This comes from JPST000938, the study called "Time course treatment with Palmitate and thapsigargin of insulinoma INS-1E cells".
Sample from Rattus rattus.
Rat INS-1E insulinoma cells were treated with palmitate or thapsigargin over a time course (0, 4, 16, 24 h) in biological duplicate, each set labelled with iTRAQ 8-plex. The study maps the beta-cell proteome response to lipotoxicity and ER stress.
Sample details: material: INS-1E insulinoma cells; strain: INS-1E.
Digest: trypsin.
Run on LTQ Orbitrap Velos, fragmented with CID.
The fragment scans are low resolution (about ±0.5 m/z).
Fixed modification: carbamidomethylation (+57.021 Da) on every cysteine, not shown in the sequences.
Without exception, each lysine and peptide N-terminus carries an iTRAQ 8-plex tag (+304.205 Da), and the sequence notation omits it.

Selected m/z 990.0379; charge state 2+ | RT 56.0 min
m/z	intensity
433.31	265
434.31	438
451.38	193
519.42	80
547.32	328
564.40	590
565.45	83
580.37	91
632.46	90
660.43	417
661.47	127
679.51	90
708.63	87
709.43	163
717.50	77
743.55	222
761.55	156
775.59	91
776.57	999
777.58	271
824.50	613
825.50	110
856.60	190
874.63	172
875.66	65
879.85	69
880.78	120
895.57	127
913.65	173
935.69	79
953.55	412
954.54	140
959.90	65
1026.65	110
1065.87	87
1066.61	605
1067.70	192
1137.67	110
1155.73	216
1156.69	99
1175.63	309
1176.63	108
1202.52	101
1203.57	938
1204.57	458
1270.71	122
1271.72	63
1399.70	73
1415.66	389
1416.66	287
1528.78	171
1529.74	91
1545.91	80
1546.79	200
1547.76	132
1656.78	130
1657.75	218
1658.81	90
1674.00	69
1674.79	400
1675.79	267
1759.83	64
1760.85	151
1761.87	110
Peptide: QFEDELHPDLK
Match confidence: 99%
Calculated monoisotopic mass: 1978.0621 Da
Cleavages seen: 10 of 10
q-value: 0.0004
Stretches of unproven order: none
Peak annotations: 433.31 b1; 434.31 y1-NH3; 451.38 y1; 564.40 y2; 565.45 y2 isotope; 580.37 b2; 679.51 y3; 708.63 b9++; 709.43 b3; 776.57 y4; 777.58 y4 isotope; 824.50 b4; 825.50 b4 isotope; 895.57 y5-H2O; 913.65 y5; 935.69 b5-H2O; 953.55 b5; 954.54 b5 isotope; 1026.65 y6; 1066.61 b6; 1067.70 b6 isotope; 1137.67 y7-H2O; 1155.73 y7; 1156.69 y7 isotope; 1203.57 b7; 1204.57 b7 isotope; 1270.71 y8; 1271.72 y8 isotope; 1399.70 y9; 1415.66 b9; 1416.66 b9 isotope; 1528.78 b10; 1529.74 b10 isotope; 1546.79 y10; 1547.76 y10 isotope